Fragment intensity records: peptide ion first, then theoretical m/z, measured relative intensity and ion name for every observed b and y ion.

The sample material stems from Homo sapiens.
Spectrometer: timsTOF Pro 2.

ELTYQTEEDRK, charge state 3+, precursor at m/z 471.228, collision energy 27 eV
303.2139 : 18 "y2"
338.6667 : 35 "y5^2+"
389.1905 : 25 "y6^2+"
418.2408 : 22 "y3"
453.2198 : 42 "y7^2+"
507.2449 : 38 "b4"
534.7515 : 100 "y8^2+"
547.2834 : 55 "y4"
585.2753 : 32 "y9^2+"
633.2858 : 8 "b10^2+"
641.8173 : 18 "y10^2+"
676.3260 : 62 "y5"
777.3737 : 26 "y6"
905.4323 : 38 "y7"
1068.4956 : 24 "y8"

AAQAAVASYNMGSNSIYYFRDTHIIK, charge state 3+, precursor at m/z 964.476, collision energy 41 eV
271.1401 : 15 "b3"
342.1772 : 62 "b4"
413.2143 : 100 "b5"
441.7614 : 40 "y7^2+"
512.2827 : 21 "b6"
515.2957 : 42 "y8^2+"
583.3198 : 17 "b7"
596.8273 : 47 "y9^2+"
611.3875 : 26 "y5"
670.3519 : 13 "b8"
678.3589 : 22 "y10^2+"
833.4152 : 19 "b9"
878.9545 : 30 "y14^2+"
907.4652 : 33 "y15^2+"
972.9855 : 22 "y16^2+"
1029.5840 : 10 "y8"
1030.0070 : 41 "y17^2+"
1111.5386 : 25 "y18^2+"
1155.0546 : 9 "y19^2+"
1190.5731 : 21 "y20^2+"
1191.5446 : 29 "b22^2+"
1192.6473 : 5 "y9"
1240.1074 : 47 "y21^2+"
1275.6260 : 32 "y22^2+"
1311.1445 : 14 "y23^2+"
1375.1738 : 18 "y24^2+"

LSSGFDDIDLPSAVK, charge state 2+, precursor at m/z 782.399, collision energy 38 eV
317.2183 : 66 "y3"
345.1768 : 32 "b4"
404.2504 : 29 "y4"
492.2453 : 27 "b5"
501.3031 : 93 "y5"
607.2722 : 88 "b6"
614.3872 : 47 "y6"
722.2991 : 42 "b7"
729.4141 : 100 "y7"
835.3832 : 31 "b8"
842.4982 : 50 "y8"
950.4102 : 19 "b9"
957.5251 : 6 "y9"
1072.5521 : 81 "y10"
1219.6205 : 58 "y11"
1276.6420 : 17 "y12"
1363.6740 : 31 "y13"
1450.7061 : 32 "y14"

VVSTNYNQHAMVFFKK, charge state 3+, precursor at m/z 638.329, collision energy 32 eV
422.2762 : 60 "y3"
569.3446 : 14 "y4"
668.4130 : 11 "y5"
763.8823 : 25 "y12^2+"
799.4535 : 20 "y6"
819.8903 : 8 "b14^2+"
857.9221 : 100 "y14^2+"
870.4906 : 7 "y7"
907.4564 : 26 "y15^2+"
1245.5681 : 8 "b11"

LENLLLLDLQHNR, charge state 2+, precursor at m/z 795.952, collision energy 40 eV
243.1339 : 51 "b2"
289.1619 : 58 "y2"
357.1768 : 49 "b3"
426.2208 : 92 "y3"
470.2609 : 66 "b4"
554.2794 : 59 "y4"
583.3450 : 6 "b5"
667.3634 : 37 "y5"
696.4291 : 46 "b6"
782.3904 : 100 "y6"
809.5131 : 35 "b7"
895.4744 : 44 "y7"
1008.5585 : 54 "y8"
1037.6241 : 36 "b9"
1121.6426 : 60 "y9"
1234.7267 : 25 "y10"
1348.7695 : 18 "y11"
1416.7845 : 45 "b12"

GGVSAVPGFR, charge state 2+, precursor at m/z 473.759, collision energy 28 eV
214.1186 : 42 "b3"
372.1878 : 49 "b5"
379.2088 : 47 "y3"
471.2562 : 40 "b6"
476.2616 : 53 "y4"
575.3300 : 29 "y5"
646.3671 : 61 "y6"
733.3992 : 100 "y7"

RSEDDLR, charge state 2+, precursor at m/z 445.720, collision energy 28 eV
288.2030 : 38 "y2"
403.2299 : 48 "y3"
488.2100 : 90 "b4"
518.2569 : 18 "y4"
603.2369 : 100 "b5"
647.2995 : 26 "y5"
716.3210 : 22 "b6"
734.3315 : 46 "y6"

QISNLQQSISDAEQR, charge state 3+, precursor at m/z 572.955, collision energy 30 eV
242.1499 : 2 "b2"
252.1323 : 1 "y4^2+"
303.1775 : 4 "y2"
309.6457 : 3 "y5^2+"
329.1819 : 2 "b3"
353.1617 : 3 "y6^2+"
409.7038 : 1 "y7^2+"
432.2201 : 10 "y3"
443.2249 : 20 "b4"
453.2198 : 1 "y8^2+"
503.2572 : 29 "y4"
517.2491 : 2 "y9^2+"
556.3090 : 15 "b5"
581.2784 : 2 "y10^2+"
618.2842 : 26 "y5"
637.8204 : 1 "y11^2+"
684.3675 : 12 "b6"
694.8419 : 1 "y12^2+"
705.3162 : 100 "y6"
738.3578 : 1 "y13^2+"
812.4261 : 5 "b7"
818.4003 : 30 "y7"
899.4581 : 5 "b8"
905.4323 : 37 "y8"
1012.5422 : 1 "b9"
1033.4908 : 15 "y9"
1099.5742 : 1 "b10"
1161.5494 : 2 "y10"
1214.6012 : 1 "b11"
1274.6335 : 1 "y11"